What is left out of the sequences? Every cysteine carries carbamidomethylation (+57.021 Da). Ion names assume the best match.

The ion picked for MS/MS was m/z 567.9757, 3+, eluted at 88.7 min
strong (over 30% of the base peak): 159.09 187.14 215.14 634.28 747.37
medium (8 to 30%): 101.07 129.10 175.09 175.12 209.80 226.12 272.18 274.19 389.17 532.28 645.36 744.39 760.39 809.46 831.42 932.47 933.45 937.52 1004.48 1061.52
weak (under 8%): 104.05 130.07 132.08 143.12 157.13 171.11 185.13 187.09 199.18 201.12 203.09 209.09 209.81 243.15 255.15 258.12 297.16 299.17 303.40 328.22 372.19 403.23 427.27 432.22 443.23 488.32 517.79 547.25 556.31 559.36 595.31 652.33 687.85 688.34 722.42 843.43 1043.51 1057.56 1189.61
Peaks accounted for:
157.13 → LA-CO internal
175.12 → y1
185.13 → LA internal
187.14 → a2
215.14 → b2
243.15 → NK internal
258.12 → y4-NH3^2+
274.19 → y2
299.17 → LAN internal
328.22 → b3
372.19 → NKE internal
403.23 → y3
427.27 → LANK internal
443.23 → ANKE internal
532.28 → y4
595.31 → y10^2+
645.36 → y5
652.33 → y11^2+
687.85 → y12^2+
744.39 → y13^2+
760.39 → y6
831.42 → y7
932.47 → y8
1043.51 → y9-H2O
1057.56 → b10
1061.52 → y9
1189.61 → y10
Sequences that fit:
#1 TLLANKETADLEEVR - confident
Molecular formula: C72H124N20O27 | Calculated monoisotopic mass: 1700.8945 Da | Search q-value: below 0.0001 | Measured neutral mass: 1700.905 Da
Likely co-fragmented peptide: MAWLSDQER/2 at m/z 568.27, with b2 203.09, b3 389.17, y3 432.22, y4 547.25, y5 634.28, y6 747.37, y7 933.45, y8 1004.48

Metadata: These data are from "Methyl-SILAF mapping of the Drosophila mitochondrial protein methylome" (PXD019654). Organism of origin: Drosophila melanogaster. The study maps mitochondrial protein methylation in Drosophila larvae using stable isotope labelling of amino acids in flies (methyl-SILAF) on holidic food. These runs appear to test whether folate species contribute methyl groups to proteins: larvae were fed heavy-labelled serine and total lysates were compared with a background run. Proteolysis: trypsin. For these spectra the fragmentation method was HCD.